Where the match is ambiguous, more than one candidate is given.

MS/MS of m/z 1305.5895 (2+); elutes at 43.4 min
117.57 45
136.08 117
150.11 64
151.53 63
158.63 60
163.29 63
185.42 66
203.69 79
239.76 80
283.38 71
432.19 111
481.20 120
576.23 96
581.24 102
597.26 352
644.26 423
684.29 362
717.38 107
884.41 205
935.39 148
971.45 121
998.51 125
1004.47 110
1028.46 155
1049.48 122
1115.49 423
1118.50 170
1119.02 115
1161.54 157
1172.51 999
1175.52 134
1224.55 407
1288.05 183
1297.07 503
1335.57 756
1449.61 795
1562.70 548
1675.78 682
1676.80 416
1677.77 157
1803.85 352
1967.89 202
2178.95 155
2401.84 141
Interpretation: YPNGPDYQLLNYGSGSSLSGSYRD
Probability correct: 99%
Modified residues: none | Theoretical neutral mass: 2609.1670 Da | Precursor error: -1.0 ppm | Explained intensity: 73% | Cleavages seen: 16 of 23 | From protein: Homeobox protein Hox-B5 (HOXB5, P09067) | Location: 13-36 | Precursor neutral mass: 2609.164 Da
Assignments: 136.08 imm(Y), 432.19 b4, 481.20 int. PNGPD, 597.26 y5, 644.26 b6, 684.29 y6, 884.41 y8, 935.39 b8, 971.45 y9, 1028.46 y10, 1115.49 y11, 1118.50 y21^2+, 1161.54 b10, 1172.51 y12, 1175.52 y22^2+, 1297.07 prec-NH3^2+, 1335.57 y13, 1449.61 y14, 1562.70 y15, 1675.78 y16, 1803.85 y17, 2178.95 y20

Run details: The sample was sourced from Homo sapiens. Method used for fragmentation: HCD.